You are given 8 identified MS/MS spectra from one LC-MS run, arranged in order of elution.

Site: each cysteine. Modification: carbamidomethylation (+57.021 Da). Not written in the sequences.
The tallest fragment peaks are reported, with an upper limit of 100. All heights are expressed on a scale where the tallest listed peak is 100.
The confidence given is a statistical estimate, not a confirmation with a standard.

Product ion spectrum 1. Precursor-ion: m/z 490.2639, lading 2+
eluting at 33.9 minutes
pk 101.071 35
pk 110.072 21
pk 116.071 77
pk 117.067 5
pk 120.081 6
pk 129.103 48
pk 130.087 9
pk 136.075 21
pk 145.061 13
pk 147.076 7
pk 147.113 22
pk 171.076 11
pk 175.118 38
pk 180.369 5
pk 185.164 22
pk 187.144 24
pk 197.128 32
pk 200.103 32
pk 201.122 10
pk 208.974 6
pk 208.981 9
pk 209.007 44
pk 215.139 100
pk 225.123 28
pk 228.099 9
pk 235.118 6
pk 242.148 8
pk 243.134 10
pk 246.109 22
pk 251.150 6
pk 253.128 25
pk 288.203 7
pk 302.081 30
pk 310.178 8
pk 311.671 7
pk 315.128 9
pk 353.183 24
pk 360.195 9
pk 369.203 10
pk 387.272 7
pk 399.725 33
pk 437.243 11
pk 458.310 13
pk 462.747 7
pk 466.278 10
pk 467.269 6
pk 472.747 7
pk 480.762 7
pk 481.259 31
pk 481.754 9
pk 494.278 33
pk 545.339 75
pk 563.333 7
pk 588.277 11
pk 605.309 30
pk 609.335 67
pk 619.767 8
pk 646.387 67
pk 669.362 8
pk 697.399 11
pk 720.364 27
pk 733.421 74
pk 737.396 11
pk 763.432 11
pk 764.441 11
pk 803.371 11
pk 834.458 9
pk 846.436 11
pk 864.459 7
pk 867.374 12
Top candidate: SGTSTSAVLR selected as M+1, probability 99%
Formula: C39H71N13O16; Monoisotopic mass: 977.5142 Da; Taxon: Liquorilactobacillus hordei; Observed mass: 978.513 Da (M+1 peak); Order not shown by the fragments: S1-G2
Interpreted peaks:
117.067  a2
145.061  b2
175.118  y1
228.099  b3-H2O
246.109  b3
288.203  y2
315.128  b4-H2O
387.272  y3
437.243  y9-H2O^2
458.310  y4
480.762  p-H2O^2
545.339  y5
646.387  y6
733.421  y7
834.458  y8

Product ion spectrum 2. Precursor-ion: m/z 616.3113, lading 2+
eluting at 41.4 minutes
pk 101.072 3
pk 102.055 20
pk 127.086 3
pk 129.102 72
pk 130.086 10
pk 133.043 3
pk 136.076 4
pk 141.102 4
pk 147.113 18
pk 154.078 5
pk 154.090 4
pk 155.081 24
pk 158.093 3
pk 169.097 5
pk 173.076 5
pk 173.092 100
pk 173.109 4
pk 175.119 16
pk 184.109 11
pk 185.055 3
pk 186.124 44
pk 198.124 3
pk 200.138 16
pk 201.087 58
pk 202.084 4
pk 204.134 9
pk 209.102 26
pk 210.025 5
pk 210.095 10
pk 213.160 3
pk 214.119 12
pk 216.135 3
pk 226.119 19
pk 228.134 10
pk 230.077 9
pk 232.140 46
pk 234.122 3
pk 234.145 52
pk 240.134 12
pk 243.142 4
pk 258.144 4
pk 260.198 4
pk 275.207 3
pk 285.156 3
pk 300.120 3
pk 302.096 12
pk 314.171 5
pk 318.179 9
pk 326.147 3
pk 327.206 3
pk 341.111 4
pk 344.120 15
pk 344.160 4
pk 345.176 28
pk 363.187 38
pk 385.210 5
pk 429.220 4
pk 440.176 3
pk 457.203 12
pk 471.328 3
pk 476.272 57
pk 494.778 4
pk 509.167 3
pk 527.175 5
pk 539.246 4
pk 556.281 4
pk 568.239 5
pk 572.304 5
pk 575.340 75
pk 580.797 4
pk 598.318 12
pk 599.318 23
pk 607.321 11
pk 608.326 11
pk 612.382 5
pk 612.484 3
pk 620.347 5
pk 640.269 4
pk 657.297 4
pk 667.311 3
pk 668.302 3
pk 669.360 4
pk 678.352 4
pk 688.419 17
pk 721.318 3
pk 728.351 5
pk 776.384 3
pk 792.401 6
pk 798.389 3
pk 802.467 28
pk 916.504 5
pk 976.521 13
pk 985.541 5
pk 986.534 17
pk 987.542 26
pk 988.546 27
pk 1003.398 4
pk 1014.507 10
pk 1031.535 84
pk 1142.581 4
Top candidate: AEN(+0.98)NNIVIESK, probability 95%
Formula: C51H86N14O21; Monoisotopic mass: 1230.6092 Da; Taxon: Liquorilactobacillus hordei; Observed mass: 1230.608 Da; Order not shown by the fragments: none
Interpreted peaks:
102.055  imm(E)
129.102  y1-H2O
130.086  y1-NH3
147.113  y1
173.092  a2
200.138  NI-CO internal
201.087  b2
202.084  N(+0.98)N-CO internal
213.160  IV internal
216.135  y2-H2O
228.134  NI internal
230.077  N(+0.98)N internal
234.145  y2
344.120  N(+0.98)NN internal
345.176  y3-H2O
363.187  y3
457.203  N(+0.98)NNI internal
476.272  y4
527.175  b5-NH3
575.340  y5
580.797  y10^2
688.419  y6
802.467  y7
916.504  y8
1014.507  y9-NH3
1031.535  y9

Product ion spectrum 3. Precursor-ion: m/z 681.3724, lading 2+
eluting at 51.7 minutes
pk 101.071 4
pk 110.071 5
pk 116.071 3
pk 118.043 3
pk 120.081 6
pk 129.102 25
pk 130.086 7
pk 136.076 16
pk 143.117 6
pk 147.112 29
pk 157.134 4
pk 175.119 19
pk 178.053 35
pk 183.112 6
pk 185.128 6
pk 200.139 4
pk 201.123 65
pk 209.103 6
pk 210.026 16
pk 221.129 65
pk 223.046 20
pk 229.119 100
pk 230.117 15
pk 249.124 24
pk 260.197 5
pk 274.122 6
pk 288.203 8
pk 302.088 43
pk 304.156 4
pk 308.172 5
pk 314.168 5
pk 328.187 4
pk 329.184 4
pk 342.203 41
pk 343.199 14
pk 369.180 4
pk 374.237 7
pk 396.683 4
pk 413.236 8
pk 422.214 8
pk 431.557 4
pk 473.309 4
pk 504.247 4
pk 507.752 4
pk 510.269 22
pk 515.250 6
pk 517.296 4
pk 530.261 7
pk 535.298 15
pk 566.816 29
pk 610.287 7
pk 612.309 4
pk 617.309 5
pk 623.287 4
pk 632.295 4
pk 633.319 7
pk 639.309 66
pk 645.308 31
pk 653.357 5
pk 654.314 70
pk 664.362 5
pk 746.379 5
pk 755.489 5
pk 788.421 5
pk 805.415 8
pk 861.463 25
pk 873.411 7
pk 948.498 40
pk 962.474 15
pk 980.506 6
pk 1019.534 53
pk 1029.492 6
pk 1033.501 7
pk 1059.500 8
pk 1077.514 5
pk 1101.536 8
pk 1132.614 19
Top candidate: DLLASSEKEQIK selected as M+1, probability 99%
Formula: C58H101N15O22; Monoisotopic mass: 1359.7246 Da; Taxon: Liquorilactobacillus hordei; Observed mass: 1360.730 Da (M+1 peak); Order not shown by the fragments: D1-L2, S6-K8, E9-Q10
Interpreted peaks:
101.071  imm(Q)
129.102  y1-H2O
130.086  y1-NH3
147.112  y1
201.123  a2
229.119  b2
260.197  y2
342.203  b3
413.236  b4
510.269  y9^2
517.296  y4
566.816  y10^2
861.463  y7
948.498  y8
1019.534  y9
1101.536  b10
1132.614  y10

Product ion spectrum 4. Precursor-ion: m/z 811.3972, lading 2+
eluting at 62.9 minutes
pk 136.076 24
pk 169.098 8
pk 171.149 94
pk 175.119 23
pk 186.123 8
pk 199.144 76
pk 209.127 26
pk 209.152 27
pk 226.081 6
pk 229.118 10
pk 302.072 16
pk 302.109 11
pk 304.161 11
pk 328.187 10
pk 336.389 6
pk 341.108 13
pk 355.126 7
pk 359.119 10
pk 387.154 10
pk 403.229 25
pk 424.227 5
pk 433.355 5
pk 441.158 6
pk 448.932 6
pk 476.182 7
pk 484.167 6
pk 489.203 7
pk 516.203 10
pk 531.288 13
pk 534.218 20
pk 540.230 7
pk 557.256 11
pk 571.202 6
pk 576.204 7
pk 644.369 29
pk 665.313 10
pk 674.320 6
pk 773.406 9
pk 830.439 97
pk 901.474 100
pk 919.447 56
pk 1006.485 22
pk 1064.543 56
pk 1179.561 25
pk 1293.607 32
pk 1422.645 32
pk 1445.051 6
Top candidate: VVENDYAGELQVER selected as M+1, probability 99%
Formula: C69H109N19O26; Monoisotopic mass: 1619.7791 Da; Taxon: Liquorilactobacillus hordei; Observed mass: 1620.780 Da (M+1 peak); Order not shown by the fragments: none
Interpreted peaks:
136.076  imm(Y)
171.149  a2
175.119  y1
199.144  b2
229.118  VE internal
304.161  y2
328.187  b3
341.108  END-H2O internal
359.119  END internal
403.229  y3
531.288  y4
540.230  b5-NH3
557.256  b5
644.369  y5
773.406  y6
830.439  y7
901.474  y8
1064.543  y9
1179.561  y10
1293.607  y11
1422.645  y12

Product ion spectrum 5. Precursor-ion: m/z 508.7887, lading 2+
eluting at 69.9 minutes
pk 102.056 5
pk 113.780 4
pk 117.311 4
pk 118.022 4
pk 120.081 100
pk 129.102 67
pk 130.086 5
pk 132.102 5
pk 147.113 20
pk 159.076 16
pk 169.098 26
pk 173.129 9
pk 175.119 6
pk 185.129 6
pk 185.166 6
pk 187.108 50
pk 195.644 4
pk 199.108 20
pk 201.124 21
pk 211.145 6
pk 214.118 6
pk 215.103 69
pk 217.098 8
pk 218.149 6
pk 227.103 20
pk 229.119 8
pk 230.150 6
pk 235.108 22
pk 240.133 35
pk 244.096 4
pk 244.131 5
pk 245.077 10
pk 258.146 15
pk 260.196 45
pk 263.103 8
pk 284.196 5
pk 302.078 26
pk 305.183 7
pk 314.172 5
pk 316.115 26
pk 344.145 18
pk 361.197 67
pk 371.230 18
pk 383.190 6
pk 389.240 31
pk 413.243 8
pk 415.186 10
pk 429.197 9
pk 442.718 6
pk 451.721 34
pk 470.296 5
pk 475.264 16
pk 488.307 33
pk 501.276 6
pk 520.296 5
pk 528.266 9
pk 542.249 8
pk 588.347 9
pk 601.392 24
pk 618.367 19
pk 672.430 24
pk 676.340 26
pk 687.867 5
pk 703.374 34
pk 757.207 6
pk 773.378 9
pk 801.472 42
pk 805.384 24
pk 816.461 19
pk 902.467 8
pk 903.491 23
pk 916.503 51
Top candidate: VDEALVEKI selected as M+1, probability 99%
Formula: C45H78N10O16; Monoisotopic mass: 1014.5597 Da; Taxon: Liquorilactobacillus hordei; Observed mass: 1015.563 Da (M+1 peak); Order not shown by the fragments: none
Interpreted peaks:
102.056  imm(E)
132.102  y1
187.108  a2
215.103  b2
260.196  y2
284.196  ALV internal
314.172  EAL internal
316.115  DEA internal
344.145  b3
371.230  y3-H2O
389.240  y3
413.243  EALV internal
415.186  b4
429.197  DEAL internal
470.296  y4-H2O
488.307  y4
528.266  b5
601.392  y5
672.430  y6
801.472  y7
916.503  y8

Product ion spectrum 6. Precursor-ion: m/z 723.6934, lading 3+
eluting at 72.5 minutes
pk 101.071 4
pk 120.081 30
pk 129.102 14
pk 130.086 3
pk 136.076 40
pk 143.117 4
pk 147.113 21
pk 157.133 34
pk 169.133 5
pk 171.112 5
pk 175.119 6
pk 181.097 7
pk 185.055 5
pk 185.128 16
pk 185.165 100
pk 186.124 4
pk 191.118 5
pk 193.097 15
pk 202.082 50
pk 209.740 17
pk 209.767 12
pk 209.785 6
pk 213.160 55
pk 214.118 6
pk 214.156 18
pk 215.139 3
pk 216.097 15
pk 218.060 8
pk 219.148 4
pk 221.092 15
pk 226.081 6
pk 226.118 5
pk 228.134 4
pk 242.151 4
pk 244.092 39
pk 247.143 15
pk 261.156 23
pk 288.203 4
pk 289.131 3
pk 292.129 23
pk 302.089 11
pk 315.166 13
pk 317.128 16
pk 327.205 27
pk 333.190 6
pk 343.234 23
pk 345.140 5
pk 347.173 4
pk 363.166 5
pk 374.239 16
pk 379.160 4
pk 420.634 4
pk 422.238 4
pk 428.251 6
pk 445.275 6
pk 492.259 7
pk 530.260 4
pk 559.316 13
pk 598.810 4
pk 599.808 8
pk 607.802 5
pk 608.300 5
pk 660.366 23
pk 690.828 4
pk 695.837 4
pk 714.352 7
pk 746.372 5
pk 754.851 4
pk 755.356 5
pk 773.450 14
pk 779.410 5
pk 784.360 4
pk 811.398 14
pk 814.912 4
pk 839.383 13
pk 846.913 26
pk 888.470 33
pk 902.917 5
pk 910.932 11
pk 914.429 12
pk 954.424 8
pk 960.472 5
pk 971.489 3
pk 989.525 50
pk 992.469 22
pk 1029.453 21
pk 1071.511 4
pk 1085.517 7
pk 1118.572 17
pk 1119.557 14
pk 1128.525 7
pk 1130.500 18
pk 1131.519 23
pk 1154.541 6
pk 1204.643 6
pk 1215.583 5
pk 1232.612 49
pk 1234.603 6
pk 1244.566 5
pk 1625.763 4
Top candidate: AIYQAIENNDKESTVGLM(+15.99)R selected as M+1, probability 90%
Formula: C91H150N26O33S; Monoisotopic mass: 2167.0579 Da; Taxon: Liquorilactobacillus hordei; Observed mass: 2168.058 Da (M+1 peak); Order not shown by the fragments: A1-I2, E7-E12, S13-V15, G16-M18
Interpreted peaks:
101.071  imm(Q)
136.076  imm(Y)
157.133  a2
175.119  y1
185.128  b2
492.259  y4
530.260  b5-NH3
660.366  b6
754.851  y13^2
755.356  y13^2+i
779.410  y7
811.398  y14^2
814.912  y15-CH4SO^2
846.913  y15^2
910.932  y16^2
960.472  y17-CH4SO^2
992.469  y17^2

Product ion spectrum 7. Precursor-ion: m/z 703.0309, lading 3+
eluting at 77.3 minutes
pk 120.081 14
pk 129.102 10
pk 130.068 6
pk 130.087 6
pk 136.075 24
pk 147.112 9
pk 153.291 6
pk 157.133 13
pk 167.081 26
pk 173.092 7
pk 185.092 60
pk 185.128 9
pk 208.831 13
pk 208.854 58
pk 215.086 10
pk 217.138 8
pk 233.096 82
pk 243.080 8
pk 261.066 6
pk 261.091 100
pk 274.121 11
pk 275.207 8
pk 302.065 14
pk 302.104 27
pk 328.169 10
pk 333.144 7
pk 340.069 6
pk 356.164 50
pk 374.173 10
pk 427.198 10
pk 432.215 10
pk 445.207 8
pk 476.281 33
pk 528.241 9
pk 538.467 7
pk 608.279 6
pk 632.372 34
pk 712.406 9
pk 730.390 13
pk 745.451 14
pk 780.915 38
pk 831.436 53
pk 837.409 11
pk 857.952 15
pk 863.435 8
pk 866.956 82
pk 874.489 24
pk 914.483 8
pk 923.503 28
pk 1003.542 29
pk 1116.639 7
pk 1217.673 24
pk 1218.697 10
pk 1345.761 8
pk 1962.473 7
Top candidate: EMIATTNQTLEELGVSNKK selected as M+1, probability 99%
Formula: C88H152N24O33S; Monoisotopic mass: 2105.0674 Da; Taxon: Liquorilactobacillus hordei; Observed mass: 2106.071 Da (M+1 peak); Order not shown by the fragments: E1-M2, N7-Q8, G14-V15, S16-N17
Interpreted peaks:
129.102  y1-H2O
130.087  y1-NH3
147.112  y1
157.133  IA-CO internal
173.092  AT internal
185.128  IA internal
233.096  a2
243.080  b2-H2O
261.091  b2
275.207  y2
356.164  b3-H2O
374.173  b3
427.198  b4-H2O
445.207  b4
476.281  y4
528.241  b5-H2O
632.372  y6
730.390  y13^2
745.451  y7
780.915  y14^2
831.436  y15^2
857.952  y16-H2O^2
866.956  y16^2
874.489  y8
914.483  y17-H2O^2
923.503  y17^2
1003.542  y9
1116.639  y10
1217.673  y11

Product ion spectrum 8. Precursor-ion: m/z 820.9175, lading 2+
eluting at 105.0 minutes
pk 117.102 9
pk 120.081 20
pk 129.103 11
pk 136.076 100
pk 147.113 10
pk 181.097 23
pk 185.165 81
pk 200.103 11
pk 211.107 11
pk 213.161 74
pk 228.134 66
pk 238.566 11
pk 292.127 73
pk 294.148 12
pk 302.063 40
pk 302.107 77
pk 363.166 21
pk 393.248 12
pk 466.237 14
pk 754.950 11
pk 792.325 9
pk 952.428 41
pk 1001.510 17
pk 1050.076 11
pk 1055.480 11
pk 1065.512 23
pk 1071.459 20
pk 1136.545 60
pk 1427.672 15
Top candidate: VIYQAIDEIETAM(+15.99)K selected as M+1, probability 99%
Formula: C72H118N16O25S; Monoisotopic mass: 1638.8175 Da; Taxon: Liquorilactobacillus hordei; Observed mass: 1639.820 Da (M+1 peak); Order not shown by the fragments: V1-I2, Y3-Q4, D7-E10, T11-A12
Interpreted peaks:
129.103  y1-H2O
136.076  imm(Y)
147.113  y1
185.165  a2
200.103  QA internal
213.161  b2
292.127  YQ internal
294.148  y2
363.166  YQA internal
466.237  y4
952.428  y8
1001.510  y9-CH4SO
1065.512  y9
1136.545  y10
1427.672  y12

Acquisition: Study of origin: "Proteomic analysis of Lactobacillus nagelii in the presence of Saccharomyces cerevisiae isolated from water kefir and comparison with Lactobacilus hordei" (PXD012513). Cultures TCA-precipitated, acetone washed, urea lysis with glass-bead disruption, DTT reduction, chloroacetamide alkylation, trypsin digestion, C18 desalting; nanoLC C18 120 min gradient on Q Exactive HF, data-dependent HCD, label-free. Experimental condition: organism: Liquorilactobacillus hordei; strain: TMW 1.1822; material: whole culture cells; treatment: none (single culture); time: 10 hour; medium: water kefir medium. Cleavage enzyme: trypsin. MS/MS on Q Exactive HF, fragmentation by HCD.